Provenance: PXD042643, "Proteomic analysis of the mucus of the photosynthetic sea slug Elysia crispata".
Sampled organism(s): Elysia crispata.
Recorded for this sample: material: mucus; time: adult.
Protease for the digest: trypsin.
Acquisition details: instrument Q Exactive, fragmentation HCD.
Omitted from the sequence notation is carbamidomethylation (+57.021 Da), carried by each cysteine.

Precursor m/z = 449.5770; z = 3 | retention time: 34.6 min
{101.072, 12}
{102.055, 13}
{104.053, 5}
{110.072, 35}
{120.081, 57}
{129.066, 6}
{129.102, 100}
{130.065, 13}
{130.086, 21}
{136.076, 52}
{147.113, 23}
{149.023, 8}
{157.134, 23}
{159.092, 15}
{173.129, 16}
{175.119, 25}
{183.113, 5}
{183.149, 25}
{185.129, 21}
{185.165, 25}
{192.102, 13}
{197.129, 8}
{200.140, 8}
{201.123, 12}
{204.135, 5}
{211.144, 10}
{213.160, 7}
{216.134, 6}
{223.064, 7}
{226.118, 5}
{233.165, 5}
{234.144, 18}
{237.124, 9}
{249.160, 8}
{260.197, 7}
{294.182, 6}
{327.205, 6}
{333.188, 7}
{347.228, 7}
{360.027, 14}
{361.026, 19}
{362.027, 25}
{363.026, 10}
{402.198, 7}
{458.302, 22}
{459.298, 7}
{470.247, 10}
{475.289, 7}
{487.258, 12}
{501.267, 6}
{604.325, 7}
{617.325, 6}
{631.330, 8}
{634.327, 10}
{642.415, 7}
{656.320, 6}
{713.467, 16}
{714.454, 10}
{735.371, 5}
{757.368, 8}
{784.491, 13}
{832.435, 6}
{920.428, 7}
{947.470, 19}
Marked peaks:
147.113	y1
234.144	y2
347.228	y3
475.289	y4
604.325	y5
832.435	y7
947.470	y8
617.325	y11^2
201.123	b2
129.102	y1-H2O
130.086	y1-NH3
216.134	y2-H2O
183.113	b2-H2O
173.129	a2
101.072	immonium Q
102.055	immonium E
Potential peptides: {"LSAKDVEEQISK": 0.99}
Precursor error: +0.2 ppm
Explained intensity: 30%
Organism: Elysia crispata
Neutral mass: 1345.709 Da
Residues whose order the peaks leave open: A3-K4, V6-E7